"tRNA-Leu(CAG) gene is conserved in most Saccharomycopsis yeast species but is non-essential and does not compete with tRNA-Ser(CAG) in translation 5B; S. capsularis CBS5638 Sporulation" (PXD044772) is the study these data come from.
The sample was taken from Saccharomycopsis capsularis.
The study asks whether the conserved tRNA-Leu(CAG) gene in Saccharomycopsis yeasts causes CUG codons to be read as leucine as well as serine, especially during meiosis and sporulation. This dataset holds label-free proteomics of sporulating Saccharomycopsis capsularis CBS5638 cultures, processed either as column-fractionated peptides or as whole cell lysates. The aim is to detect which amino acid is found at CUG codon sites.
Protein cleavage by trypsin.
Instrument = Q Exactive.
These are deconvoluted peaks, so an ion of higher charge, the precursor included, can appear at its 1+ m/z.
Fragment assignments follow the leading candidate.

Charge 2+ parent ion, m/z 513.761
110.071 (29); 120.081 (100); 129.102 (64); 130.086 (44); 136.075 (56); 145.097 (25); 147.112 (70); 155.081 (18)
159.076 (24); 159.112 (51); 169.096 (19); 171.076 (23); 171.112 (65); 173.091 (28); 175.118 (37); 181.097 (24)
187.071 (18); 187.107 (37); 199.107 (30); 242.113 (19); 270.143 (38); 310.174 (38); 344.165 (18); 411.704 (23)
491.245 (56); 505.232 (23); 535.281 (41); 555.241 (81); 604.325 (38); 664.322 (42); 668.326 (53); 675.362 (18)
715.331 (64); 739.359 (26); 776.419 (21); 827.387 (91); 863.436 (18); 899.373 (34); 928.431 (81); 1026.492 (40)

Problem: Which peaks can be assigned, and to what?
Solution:
mz,ion
129.102,y1-H2O
130.086,y1-NH3
147.112,y1
159.112,a2
169.096,b2-H2O
187.107,b2
270.143,b3-H2O
411.704,y8-H2O 2+
491.245,y5-CH4SO
555.241,y5
604.325,y6-CH4SO
668.326,y6
675.362,y7-CH4SO
739.359,y7

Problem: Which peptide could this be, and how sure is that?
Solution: {"VSTALSSSM[+15.9949]K": "99%"}

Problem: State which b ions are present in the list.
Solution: b2.